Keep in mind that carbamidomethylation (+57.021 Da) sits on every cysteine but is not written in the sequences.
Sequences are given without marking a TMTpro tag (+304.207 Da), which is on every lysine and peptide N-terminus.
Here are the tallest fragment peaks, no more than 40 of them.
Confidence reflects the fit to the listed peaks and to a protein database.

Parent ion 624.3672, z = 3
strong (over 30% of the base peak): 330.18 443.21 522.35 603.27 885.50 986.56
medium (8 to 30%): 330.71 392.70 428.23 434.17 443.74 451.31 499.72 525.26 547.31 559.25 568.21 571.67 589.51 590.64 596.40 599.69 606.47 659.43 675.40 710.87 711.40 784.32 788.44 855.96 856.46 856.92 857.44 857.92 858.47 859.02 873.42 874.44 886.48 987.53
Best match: ELPASALPEHAK
P(correct): 0.99
Mods: only the fixed ones
Share of listed intensity explained: 56%
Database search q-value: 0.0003
Precursor neutral mass: 1870.080 Da
Matched peaks:
330.18	y3(2+)
428.23	b6-H2O(2+)
434.17	b1
443.21	y5(2+)
451.31	y1
499.72	y6(2+)
522.35	y2
547.31	b2
659.43	y3
675.40	b10(2+)
788.44	y4
873.42	b6
874.44	b6 13C
885.50	y5
886.48	y5 13C
986.56	b7
987.53	b7 13C

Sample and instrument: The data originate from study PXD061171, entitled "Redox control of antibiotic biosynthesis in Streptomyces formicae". This one is from Streptomyces formicae. Conditions of this sample: material: whole-cell biomass; medium: SFM agar; time: 5 days growth. Proteolysis: trypsin. These are CID spectra acquired on Orbitrap Eclipse. Fragment tolerance: 0.5 m/z.